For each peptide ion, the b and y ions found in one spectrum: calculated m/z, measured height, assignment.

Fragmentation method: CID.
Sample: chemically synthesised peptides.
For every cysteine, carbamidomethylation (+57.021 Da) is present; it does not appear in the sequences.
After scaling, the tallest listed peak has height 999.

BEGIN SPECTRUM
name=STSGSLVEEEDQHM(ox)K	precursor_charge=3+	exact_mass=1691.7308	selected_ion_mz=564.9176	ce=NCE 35
M/Z,int,Ion
189.087,40,b2
531.214,20,y8(2+)
533.257,20,b6
559.266,410,y4
580.748,20,y9(2+)
637.290,10,y10(2+)
680.806,20,y11(2+)
709.317,90,y12(2+)
752.833,999,y13(2+)
803.335,10,y6
END SPECTRUM

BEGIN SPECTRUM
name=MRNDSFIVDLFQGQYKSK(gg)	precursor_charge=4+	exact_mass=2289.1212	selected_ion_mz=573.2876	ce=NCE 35
M/Z,int,Ion
201.600,20,b3(2+)
213.787,10,y4(3+)
238.645,10,y3(2+)
261.156,40,y1
288.149,20,b2
302.629,30,b5(2+)
320.177,10,y4(2+)
348.188,60,y2
367.189,60,y8(3+)
376.163,70,b6(2+)
384.206,20,y5(2+)
404.884,20,y9(3+)
412.717,150,y6(2+)
432.705,250,b7(2+)
443.226,40,y10(3+)
476.283,430,y3
482.239,300,b8(2+)
513.944,220,y12(3+)
517.219,110,b4
539.753,260,b9(2+)
550.280,999,y8(2+)
591.977,30,y14(3+)
596.295,340,b10(2+)
604.251,50,b5
606.822,280,y9(2+)
630.320,20,y15(3+)
639.346,70,y4
648.321,50,b16(3+)
664.336,789,y10(2+)
668.334,10,y16(3+)
669.829,80,b11(2+)
677.332,10,b17(3+)
713.870,609,y11(2+)
720.367,30,y17(3+)
733.858,140,b12(2+)
751.319,200,b6
762.369,40,b13(2+)
767.405,20,y5
770.412,250,y12(2+)
824.426,20,y6
826.398,10,b14(2+)
843.946,100,y13(2+)
864.403,140,b7
963.472,10,b8
1078.499,30,b9
END SPECTRUM

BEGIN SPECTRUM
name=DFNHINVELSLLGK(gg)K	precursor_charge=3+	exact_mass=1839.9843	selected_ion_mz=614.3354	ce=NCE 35
M/Z,int,Ion
314.148,10,b5(2+)
336.724,20,y5(2+)
371.169,20,b6(2+)
380.240,60,y6(2+)
389.251,90,y2
420.704,40,b7(2+)
436.782,80,y7(2+)
446.272,999,y3
485.225,130,b8(2+)
501.303,40,y8(2+)
514.204,30,b4
541.767,210,b9(2+)
550.837,30,y9(2+)
559.356,739,y4
585.283,310,b10(2+)
607.859,20,y10(2+)
627.289,20,b5
641.825,180,b11(2+)
664.401,30,y11(2+)
672.440,190,y5
698.367,180,b12(2+)
726.878,30,b13(2+)
732.930,20,y12(2+)
741.331,70,b6
759.472,280,y6
789.952,50,y13(2+)
840.400,90,b7
847.947,80,b14(2+)
872.556,110,y7
969.442,140,b8
1001.599,20,y8
1082.526,60,b9
1169.559,40,b10
1282.643,30,b11
END SPECTRUM

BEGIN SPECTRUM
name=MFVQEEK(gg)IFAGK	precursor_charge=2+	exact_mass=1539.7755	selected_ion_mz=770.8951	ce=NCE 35
M/Z,int,Ion
275.171,220,y3
279.116,230,b2
378.185,170,b3
389.235,100,y6(2+)
422.240,559,y4
453.756,80,y7(2+)
503.737,170,b7(2+)
506.243,160,b4
518.277,90,y8(2+)
535.324,390,y5
560.279,70,b8(2+)
582.306,160,y9(2+)
631.841,999,y10(2+)
635.286,150,b5
669.332,110,b10(2+)
697.842,250,b11(2+)
705.375,539,y11(2+)
777.462,110,y6
906.504,370,y7
1006.466,180,b7
1035.547,589,y8
1119.550,400,b8
1163.605,420,y9
1262.674,210,y10
1266.619,230,b9
1337.656,360,b10
1394.677,160,b11
1409.742,20,y11
END SPECTRUM